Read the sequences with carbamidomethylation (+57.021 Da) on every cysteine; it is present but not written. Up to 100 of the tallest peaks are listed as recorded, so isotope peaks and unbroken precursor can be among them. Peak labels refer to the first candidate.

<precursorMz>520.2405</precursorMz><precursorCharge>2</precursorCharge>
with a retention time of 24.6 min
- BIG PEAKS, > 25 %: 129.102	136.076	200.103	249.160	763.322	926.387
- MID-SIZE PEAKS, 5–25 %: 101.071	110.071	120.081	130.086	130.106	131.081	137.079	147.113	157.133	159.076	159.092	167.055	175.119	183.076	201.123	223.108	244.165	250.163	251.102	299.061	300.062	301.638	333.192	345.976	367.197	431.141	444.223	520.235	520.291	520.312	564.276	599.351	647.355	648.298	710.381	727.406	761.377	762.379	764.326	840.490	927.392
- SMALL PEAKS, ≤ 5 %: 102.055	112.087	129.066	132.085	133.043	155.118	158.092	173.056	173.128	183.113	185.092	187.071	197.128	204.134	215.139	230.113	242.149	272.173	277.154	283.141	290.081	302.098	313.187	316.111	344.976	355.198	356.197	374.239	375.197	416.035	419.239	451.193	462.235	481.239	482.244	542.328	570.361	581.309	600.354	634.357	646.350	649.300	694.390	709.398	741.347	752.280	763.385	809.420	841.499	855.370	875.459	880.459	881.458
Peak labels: imm E (102.06) | y1-H2O+ (129.10) | y1-NH3+ (130.09) | y1-H2O+ 13C (130.11) | imm Y (136.08) | imm Y 13C (137.08) | y1+ (147.11) | imm W (159.09) | a2+ (249.16) | a2+ 13C (250.16) | b2+ (277.15) | DGE internal (302.10) | GEE internal (316.11) | y2+ (333.19) | DGEE internal (431.14) | y3-H2O+ (444.22) | y3+ (462.24) | precursor++ (520.24) | y5+ (648.30) | y5+ 13C (649.30) | y6+ (763.32) | y6+ 13C (764.33) | y7+ (926.39) | y7+ 13C (927.39)
Call: IYDGEEWK
Estimated probability: 99%
Could also be: -
Mods: none
Monoisotopic mass: 1038.4658 Da
Explained intensity: 44%
Bond coverage: 6 of 7
Protein: F5/8 type C domain-containing protein (aebp1.L, A0A974HU55)
Residues: 256-263
Protein's organism: Xenopus laevis
Residues whose order the peaks leave open: G4-E5

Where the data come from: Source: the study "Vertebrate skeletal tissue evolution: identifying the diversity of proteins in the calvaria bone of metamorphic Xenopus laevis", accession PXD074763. The sample was prepared from Xenopus laevis. Sample details: material: calvaria bone (frontoparietal); time: stage NF60 (metamorphic tadpole). The protease used was trypsin. Run on Q Exactive HF-X, fragmented with HCD.